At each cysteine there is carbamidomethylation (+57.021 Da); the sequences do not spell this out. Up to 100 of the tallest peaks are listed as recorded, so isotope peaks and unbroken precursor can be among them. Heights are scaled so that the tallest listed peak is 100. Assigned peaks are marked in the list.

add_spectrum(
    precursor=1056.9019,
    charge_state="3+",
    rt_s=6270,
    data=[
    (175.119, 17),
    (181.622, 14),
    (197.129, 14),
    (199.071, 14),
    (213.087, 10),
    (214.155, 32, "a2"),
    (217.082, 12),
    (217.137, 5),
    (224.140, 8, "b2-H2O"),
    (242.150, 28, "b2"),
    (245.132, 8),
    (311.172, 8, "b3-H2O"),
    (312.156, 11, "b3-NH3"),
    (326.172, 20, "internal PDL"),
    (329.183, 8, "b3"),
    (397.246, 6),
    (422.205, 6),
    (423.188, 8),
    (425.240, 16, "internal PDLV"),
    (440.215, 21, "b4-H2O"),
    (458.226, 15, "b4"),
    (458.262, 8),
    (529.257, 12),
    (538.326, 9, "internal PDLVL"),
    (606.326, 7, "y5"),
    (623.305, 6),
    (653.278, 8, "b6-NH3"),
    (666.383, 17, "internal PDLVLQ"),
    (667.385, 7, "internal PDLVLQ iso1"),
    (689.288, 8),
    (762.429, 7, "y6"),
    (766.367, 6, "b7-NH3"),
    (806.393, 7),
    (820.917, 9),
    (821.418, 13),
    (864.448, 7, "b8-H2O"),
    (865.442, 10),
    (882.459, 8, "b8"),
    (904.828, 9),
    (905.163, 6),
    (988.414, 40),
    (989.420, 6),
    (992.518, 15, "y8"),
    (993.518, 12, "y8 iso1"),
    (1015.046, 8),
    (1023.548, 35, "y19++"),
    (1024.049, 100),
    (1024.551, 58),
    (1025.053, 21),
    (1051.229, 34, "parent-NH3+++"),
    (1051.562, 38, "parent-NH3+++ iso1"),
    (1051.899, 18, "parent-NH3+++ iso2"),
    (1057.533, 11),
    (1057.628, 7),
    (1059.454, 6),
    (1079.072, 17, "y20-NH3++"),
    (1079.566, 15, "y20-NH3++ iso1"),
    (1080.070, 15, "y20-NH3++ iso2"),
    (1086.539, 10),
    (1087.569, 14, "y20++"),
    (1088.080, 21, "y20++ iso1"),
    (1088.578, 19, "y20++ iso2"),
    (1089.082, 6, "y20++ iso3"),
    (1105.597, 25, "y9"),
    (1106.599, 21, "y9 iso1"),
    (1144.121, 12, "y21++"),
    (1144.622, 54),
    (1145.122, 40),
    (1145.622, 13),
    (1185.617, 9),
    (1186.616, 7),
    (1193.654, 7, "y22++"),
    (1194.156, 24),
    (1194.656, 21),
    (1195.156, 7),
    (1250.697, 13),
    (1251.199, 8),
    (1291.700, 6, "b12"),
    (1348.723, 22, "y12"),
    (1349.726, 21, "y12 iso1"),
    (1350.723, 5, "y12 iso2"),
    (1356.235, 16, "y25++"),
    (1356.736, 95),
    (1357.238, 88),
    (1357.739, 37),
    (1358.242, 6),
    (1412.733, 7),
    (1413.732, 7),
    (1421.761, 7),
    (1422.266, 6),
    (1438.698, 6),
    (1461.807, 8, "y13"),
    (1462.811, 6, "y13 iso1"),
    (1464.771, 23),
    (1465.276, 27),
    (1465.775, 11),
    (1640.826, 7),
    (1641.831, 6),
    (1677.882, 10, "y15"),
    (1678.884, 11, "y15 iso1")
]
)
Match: QLSEPDLVLQPASLSELGSVITERPQFSK
Estimated confidence: very strong
Other possibilities: none found
Chemical formula: C140H230N36O47; Theoretical neutral mass: 3167.6714 Da; Precursor mass error: +3.9 ppm; Bond coverage: 15 of 28; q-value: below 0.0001; Stretches of unproven order: Q1-L2, P5-L7, P11-A12, S13-L14, S15-E16, G18-V20, T22-E23, P25-K29

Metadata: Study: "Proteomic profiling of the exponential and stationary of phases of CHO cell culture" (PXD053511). Source organism: Cricetulus griseus. Recorded for this sample: strain: CHO-K1GS (non-antibody producing); material: cell pellet; medium: CD FortiCHO with 4 mM L-glutamine; treatment: cycloheximide before harvest; dose: 100 µg/ml for 5 min; time: 96 h (exponential phase). Protease: trypsin. Acquisition: HCD on Orbitrap Eclipse.